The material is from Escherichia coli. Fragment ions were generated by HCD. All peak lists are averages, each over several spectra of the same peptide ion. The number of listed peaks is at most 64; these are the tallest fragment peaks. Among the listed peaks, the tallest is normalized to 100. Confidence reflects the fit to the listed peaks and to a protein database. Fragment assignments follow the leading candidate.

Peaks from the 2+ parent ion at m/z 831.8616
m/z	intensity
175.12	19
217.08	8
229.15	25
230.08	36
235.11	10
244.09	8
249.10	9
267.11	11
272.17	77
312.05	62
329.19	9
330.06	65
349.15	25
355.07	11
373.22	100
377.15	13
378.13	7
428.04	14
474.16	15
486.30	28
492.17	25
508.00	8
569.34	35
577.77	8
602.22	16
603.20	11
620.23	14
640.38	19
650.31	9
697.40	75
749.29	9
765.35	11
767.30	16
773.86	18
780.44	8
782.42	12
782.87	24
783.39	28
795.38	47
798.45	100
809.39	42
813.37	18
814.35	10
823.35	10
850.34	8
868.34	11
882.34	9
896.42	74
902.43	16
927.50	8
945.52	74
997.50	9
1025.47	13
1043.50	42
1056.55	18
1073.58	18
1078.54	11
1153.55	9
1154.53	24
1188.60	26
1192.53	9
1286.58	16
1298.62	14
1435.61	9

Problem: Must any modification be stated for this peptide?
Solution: Yes. The peptide carries the following: phosphorylation on T11.

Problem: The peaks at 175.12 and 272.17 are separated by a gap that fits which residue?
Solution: The interval measures 97.05 and matches proline (P), residue mass 97.05.

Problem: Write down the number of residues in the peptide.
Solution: Residue count: 15.

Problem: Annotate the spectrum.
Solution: y1 (175.12), b3 (230.08), internal DQ (244.09), y2 (272.17), a4 (349.15), y3 (373.22), b4 (377.15), internal DFD (378.13), b5-H2O (474.16), y4 (486.30), b5 (492.17), y5-H3PO4 (569.34), y10-NH3 2+ (577.77), b6-H2O (602.22), b6-NH3 (603.20), b6 (620.23), y6-H3PO4 (640.38), y7-H3PO4 (697.40), b7-H2O (749.29), b7 (767.30), prec-H3PO4 2+ (782.87), y7 (795.38), y8-H3PO4 (798.45), prec-NH3 2+ (823.35), b8-H2O (850.34), b8 (868.34), y8 (896.42), y9-H3PO4 (945.52), y9-H2O (1025.47), y9 (1043.50), y10-H3PO4 (1073.58), y10-H2O (1153.55), y10-NH3 (1154.53), y11-H3PO4 (1188.60), b12-H3PO4 (1192.53), y11 (1286.58)

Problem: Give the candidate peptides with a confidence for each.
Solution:
- GGDFDQFTGAT[Phospho]ITPR (prob. 95%)

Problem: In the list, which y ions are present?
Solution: y1, y2, y3, y4, y7, y8, y9 and y11.